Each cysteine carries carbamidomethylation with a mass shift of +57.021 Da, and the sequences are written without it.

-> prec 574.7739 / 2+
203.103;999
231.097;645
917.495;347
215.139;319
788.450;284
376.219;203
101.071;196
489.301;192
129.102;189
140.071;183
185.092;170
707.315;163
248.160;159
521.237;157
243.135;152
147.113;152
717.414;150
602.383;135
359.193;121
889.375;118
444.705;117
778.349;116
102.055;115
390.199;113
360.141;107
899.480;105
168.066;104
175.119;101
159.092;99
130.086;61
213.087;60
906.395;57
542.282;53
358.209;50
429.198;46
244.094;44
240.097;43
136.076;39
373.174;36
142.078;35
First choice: LEQAWMNEK
Reliability: 0.99
Other possibilities: none
Modifications: none | Precursor error: +0.0 ppm | Share of listed intensity explained: 32% | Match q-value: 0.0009 | From protein: DNA replication complex GINS protein SLD5 (GINS4, Q9BRT9) | Protein's organism: Homo sapiens | Measured neutral mass: 1147.533 Da | Order not fixed by the main ion series: L1-E2, N7-E8
Peak assignments:
203.103;999 "n/a"
231.097;645 "n/a"
917.495;347 "n/a"
215.139;319 "a2"
788.450;284 "n/a"
376.219;203 "n/a"
101.071;196 "imm(Q)"
489.301;192 "n/a"
129.102;189 "y1-H2O"
140.071;183 "n/a"
185.092;170 "n/a"
707.315;163 "y5"
248.160;159 "n/a"
521.237;157 "y4"
243.135;152 "b2"
147.113;152 "y1"
717.414;150 "n/a"
602.383;135 "n/a"
359.193;121 "n/a"
889.375;118 "y7-NH3"
444.705;117 "y7-H2O(2+)"
778.349;116 "y6"
102.055;115 "imm(E)"
390.199;113 "y3"
360.141;107 "n/a"
899.480;105 "n/a"
168.066;104 "n/a"
175.119;101 "n/a"
159.092;99 "imm(W)"
130.086;61 "y1-NH3"
213.087;60 "n/a"
906.395;57 "n/a"
542.282;53 "n/a"
358.209;50 "n/a"
429.198;46 "n/a"
244.094;44 "n/a"
240.097;43 "n/a"
136.076;39 "n/a"
373.174;36 "y3-NH3"
142.078;35 "n/a"

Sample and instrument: Organism of origin: Homo sapiens. Sample conditions: strain: U2OS; material: cells. Digestion of the proteins employed trypsin. These spectra were measured on Q Exactive.